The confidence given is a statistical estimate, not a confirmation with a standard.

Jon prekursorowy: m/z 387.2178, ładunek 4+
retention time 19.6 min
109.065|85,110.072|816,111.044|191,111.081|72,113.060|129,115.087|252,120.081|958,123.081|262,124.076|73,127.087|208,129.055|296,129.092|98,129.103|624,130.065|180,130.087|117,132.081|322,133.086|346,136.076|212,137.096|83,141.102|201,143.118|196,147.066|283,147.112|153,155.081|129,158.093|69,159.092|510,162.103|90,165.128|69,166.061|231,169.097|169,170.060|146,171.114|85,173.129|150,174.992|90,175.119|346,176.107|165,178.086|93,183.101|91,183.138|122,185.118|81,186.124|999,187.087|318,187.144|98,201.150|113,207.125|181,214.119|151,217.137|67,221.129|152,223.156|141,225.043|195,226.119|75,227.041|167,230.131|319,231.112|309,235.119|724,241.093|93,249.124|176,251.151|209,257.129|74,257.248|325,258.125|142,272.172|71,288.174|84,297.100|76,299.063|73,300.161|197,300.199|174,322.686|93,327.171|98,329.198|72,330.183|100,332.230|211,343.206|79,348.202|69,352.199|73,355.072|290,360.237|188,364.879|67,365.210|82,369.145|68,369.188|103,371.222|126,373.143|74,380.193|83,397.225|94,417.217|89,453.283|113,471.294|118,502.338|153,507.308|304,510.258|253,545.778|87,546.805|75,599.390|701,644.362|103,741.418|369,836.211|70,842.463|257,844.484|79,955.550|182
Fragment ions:
  110.072 imm H
  120.081 imm F
  143.118 a2
  158.093 y1-17
  159.092 imm W
  171.114 b2
  175.119 y1
  322.686 y5^2+
  329.198 a3
  343.206 y3-17
  348.202 internal PHL
  352.199 internal HLT
  360.237 y3
  364.879 y9^3+
  365.210 y9^3+ isotope
  397.225 y10^3+
  507.308 y4
  546.805 y9^2+
  644.362 y5
  741.418 y6
  842.463 y7
  955.550 y8
Peptide call: VAWPHLTPHFGKR
Reliability: 0.99
Mods: none; Elemental formula: C74H108N22O15; Theoretical neutral mass: 1544.8365 Da; Error: +3.6 ppm; Explained intensity: 26%; Bond coverage: 10 of 12; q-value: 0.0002; Source protein: Plastocyanin-like domain-containing protein (NITMOv2_3660, A0A0K2GHG0); Position in protein: 673-685; Organism: Nitrospira moscoviensis; Observed mass: 1544.842 Da; Residues the ladder does not order: V1-A2, G11-K12

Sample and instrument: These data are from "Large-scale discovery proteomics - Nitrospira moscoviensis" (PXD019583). The sample analysed here came from Nitrospira moscoviensis. Conditions of this sample: strain: M-1; genome: NZ_CP011801.1; material: cells; medium: NOB mineral salts medium with nitrite; setting: membrane bioreactor, steady state; extract: membrane protein fraction (DDM solubilised). The digestion used trypsin. Instrument used: Q Exactive.